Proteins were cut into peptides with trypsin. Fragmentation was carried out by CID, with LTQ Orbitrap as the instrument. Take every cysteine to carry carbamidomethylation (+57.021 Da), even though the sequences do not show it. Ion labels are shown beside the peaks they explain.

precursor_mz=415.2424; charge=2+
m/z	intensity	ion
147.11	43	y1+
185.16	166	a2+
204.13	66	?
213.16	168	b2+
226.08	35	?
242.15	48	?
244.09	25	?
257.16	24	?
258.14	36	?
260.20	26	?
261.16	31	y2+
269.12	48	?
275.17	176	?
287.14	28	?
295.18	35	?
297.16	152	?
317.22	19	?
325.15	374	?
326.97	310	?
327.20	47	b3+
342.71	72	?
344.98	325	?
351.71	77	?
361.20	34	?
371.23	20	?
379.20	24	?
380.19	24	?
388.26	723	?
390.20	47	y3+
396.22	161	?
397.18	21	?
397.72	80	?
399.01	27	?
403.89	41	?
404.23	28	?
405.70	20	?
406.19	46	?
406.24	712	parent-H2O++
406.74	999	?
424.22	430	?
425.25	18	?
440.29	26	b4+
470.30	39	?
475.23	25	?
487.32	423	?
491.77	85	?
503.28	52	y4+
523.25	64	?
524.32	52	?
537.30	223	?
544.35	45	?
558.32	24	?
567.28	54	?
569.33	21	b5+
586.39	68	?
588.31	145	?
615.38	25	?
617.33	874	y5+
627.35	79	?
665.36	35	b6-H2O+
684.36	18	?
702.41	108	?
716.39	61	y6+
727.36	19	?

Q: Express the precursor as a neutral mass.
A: The m/z less the proton mass (1.00728), all multiplied by 2, is 828.470 Da.

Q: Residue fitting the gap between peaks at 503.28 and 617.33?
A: The gap equals 114.05 and corresponds to asparagine (N), which has a residue mass of 114.04.

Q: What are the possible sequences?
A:
#1 IVNIENK [near certain]

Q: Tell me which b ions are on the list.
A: b2, b3, b4 and b5.

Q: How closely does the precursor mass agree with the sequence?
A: The m/z should be 415.2425 in theory, so the error is -0.3 ppm.